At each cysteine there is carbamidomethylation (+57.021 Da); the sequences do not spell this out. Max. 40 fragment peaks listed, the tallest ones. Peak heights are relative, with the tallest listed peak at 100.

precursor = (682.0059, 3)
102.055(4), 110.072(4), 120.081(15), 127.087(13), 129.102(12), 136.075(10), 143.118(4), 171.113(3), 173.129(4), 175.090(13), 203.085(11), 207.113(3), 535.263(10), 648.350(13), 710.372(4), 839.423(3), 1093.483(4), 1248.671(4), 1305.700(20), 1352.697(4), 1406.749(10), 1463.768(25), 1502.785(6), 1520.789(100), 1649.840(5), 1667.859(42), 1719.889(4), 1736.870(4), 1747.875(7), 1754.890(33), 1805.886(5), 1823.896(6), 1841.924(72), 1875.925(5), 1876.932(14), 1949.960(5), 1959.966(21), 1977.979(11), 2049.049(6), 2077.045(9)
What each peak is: y13 1248.671; y14 1305.700; y15 1406.749; y16 1463.768; y17 1520.789; y18 1667.859; y19 1754.890; y20 1841.924; b2 203.085; y17-H2O 1502.785; y18-H2O 1649.840; y19-H2O 1736.870; y20-H2O 1823.896; a2 175.090; int. IG-CO 143.118; int. IG 171.113; imm(F) 120.081
Best hit: AMSSFGGTGGGSVRIGSGGVFR (confidence 85%)
Modified residues: none
Molecular formula: C86H138N28O28S
Calculated monoisotopic mass: 2042.9956 Da
Precursor mass error: +0.1 ppm
Share of listed intensity explained: 68%
Backbone bonds with an ion: 8 of 21
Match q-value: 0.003
Protein match: Keratin, type I cytoskeletal 19 (Krt19, P19001)
Protein's organism: Mus musculus
Neutral mass: 2042.996 Da
Termini: one end was not made by the enzyme
Stretches of unproven order: A1-M2, G10-R22

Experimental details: Sampled organism(s): Mus musculus. Enzyme used for proteolysis: trypsin. The peptides were measured on Q Exactive.